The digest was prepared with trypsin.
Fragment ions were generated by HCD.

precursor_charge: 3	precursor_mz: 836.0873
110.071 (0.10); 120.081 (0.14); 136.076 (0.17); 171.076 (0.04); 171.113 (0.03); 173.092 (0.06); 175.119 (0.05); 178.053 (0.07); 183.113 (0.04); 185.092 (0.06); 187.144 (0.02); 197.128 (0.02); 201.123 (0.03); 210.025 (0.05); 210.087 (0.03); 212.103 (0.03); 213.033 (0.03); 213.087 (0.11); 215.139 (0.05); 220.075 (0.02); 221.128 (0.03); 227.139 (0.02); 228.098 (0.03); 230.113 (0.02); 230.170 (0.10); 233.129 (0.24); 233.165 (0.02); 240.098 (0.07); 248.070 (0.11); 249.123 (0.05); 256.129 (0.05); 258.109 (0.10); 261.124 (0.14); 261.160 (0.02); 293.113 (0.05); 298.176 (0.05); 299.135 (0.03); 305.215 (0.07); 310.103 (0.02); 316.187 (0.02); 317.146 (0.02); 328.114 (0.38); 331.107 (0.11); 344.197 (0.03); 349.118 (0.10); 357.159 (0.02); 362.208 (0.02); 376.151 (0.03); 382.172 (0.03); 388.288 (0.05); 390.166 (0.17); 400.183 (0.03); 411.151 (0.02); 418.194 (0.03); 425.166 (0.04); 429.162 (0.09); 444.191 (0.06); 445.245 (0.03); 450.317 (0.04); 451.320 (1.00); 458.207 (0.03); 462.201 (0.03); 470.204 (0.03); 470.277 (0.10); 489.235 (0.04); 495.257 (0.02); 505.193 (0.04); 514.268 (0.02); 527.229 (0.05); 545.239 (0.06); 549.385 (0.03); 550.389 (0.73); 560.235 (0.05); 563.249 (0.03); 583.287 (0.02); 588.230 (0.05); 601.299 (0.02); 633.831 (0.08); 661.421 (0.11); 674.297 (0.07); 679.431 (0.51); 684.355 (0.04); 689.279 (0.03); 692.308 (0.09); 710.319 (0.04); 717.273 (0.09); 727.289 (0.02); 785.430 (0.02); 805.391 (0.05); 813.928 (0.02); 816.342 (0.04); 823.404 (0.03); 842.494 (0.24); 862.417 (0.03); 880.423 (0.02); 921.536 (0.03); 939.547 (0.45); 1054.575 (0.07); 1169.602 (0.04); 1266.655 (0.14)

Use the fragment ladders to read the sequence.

The precursor at m/z 836.0873 with charge 3+ has a neutral mass of 2505.240 Da.

Take water plus a proton (19.018) as the start and read the y series from the C-terminus:
y1 451.320: +432.302 = K(+304.21)
y2 550.389: +99.069 = V
y3 679.431: +129.042 = E
y4 842.494: +163.063 = Y
y5 939.547: +97.053 = P
y6 1054.575: +115.028 = D
y7 1169.602: +115.027 = D
y8 1266.655: +97.053 = P
Subtract the last y ion from the whole peptide (MH+): 1239.59 = an unassigned stretch

Stepping through the b ions from the N-terminus, beginning from a proton (1.007):
b2 248.070: +247.063 = a gap, perhaps C(+57.02) + S
b3 349.118: +101.048 = T
b4 462.201: +113.083 = L/I
b5 563.249: +101.048 = T
b6 710.319: +147.070 = F
b7 823.404: +113.085 = L/I
b8 880.423: +57.019 = G

Between the cleavages of b 880.423 and y 1266.655, by the precursor mass: 360.18 = an unassigned stretch

These singly charged ions give only part of the sequence: [247.063 Da]TLTFLG[360.18 Da]PDDPYEVK(tmtpro). L is written for L/I.

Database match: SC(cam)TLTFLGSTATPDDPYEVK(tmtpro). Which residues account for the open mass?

Gap 247.063 -> SC(cam) (247.063)
Gap 360.18 -> STAT (360.164)
Peptide mass: 2505.227 Da (calculated).

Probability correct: 99%
Assignments:
mz,ion
120.081,F immonium
136.076,Y immonium
171.113,internal LG
173.092,internal TA
185.092,internal PD-CO
187.144,internal TL-CO
197.128,internal TL-H2O
213.087,internal PD
215.139,internal TL
220.075,a2
221.128,internal TF-CO
233.129,internal PY-CO
233.165,internal FL-CO
248.070,b2
249.123,internal TF
261.124,internal PY
261.160,internal FL
293.113,internal YE
298.176,internal TLT-H2O
305.215,tag ion
316.187,internal TLT
317.146,internal GSTA
328.114,internal PDD
331.107,b3-H2O
344.197,internal LTF-H2O
349.118,b3
362.208,internal LTF
376.151,internal DPY
390.166,internal PYE
425.166,internal PDDP
429.162,internal TPDD
444.191,b4-H2O
451.320,y1
462.201,b4
470.277,y5++
489.235,internal PYEV
505.193,internal DPYE
545.239,b5-H2O
550.389,y2
563.249,b5
588.230,internal PDDPY
633.831,y8++
661.421,y3-H2O
679.431,y3
684.355,y9++
692.308,b6-H2O
710.319,b6
717.273,internal PDDPYE
805.391,b7-H2O
823.404,b7
842.494,y4
862.417,b8-H2O
880.423,b8
921.536,y5-H2O
939.547,y5
1054.575,y6
1169.602,y7
1266.655,y8